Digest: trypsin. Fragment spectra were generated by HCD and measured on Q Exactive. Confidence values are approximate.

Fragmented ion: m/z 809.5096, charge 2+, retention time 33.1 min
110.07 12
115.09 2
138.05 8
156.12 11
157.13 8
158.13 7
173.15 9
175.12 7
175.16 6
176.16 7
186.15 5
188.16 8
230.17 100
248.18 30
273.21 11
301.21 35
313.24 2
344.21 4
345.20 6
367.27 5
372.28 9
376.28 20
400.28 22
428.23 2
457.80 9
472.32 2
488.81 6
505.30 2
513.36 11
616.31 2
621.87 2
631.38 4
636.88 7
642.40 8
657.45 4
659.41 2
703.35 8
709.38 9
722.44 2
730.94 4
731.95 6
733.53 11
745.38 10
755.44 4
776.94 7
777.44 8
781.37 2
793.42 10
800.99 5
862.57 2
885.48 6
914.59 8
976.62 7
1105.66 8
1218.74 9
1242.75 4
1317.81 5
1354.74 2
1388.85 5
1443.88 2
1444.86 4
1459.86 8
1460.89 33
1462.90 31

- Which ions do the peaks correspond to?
  m/z 376.28: y1+ +K[+229.1629]
m/z 733.53: y2+ +K[+229.1629]
m/z 862.57: y3+ +E
m/z 976.62: y4+ +N
m/z 488.81: y4++
m/z 1105.66: y5+ +E
m/z 1218.74: y6+ +L
m/z 1317.81: y7+ +V
m/z 659.41: y7++
m/z 301.21: b1+ +[+229.1629]-A
m/z 400.28: b2+ +V
m/z 513.36: b3+ +L
m/z 642.40: b4+ +E
m/z 885.48: b6+ +NE
m/z 1242.75: b7+ +K[+229.1629]
m/z 621.87: b7++
m/z 273.21: a1+
m/z 372.28: a2+
m/z 800.99: precursor-NH3++
m/z 230.17: whole tag

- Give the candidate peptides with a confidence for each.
  [+229.1629]-AVLENEK[+229.1629]K[+229.1629]
Est. probability: 99%